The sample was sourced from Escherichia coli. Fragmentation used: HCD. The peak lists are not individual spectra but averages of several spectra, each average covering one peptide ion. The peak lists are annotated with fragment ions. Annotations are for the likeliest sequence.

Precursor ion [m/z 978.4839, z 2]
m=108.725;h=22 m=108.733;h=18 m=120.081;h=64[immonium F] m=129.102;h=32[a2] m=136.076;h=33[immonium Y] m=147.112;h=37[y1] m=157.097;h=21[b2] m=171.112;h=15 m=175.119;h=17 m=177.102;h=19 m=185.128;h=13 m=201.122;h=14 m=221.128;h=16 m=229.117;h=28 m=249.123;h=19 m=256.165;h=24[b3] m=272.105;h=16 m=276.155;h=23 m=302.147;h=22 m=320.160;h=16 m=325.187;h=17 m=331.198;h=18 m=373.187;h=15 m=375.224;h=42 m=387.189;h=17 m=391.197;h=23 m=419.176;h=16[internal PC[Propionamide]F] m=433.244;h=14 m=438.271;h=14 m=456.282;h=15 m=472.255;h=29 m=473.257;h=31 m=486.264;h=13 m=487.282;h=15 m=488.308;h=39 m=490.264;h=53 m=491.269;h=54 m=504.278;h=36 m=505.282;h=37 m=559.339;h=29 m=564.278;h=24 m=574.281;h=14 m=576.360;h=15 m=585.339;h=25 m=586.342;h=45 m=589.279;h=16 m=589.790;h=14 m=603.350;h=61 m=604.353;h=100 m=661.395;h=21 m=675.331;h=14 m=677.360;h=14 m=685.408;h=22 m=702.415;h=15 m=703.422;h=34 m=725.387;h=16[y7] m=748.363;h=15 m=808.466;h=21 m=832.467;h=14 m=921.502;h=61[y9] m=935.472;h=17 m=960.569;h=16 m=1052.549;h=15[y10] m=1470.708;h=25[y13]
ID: GVVETPC[Propionamide]FMPVGTYGTVK
Estimated confidence: 90%
Competing matches: none
PTMs: propionamide on C7; Calculated monoisotopic mass: 1954.9533 Da; Share of listed intensity explained: 21%; Cleavages seen: 7 of 17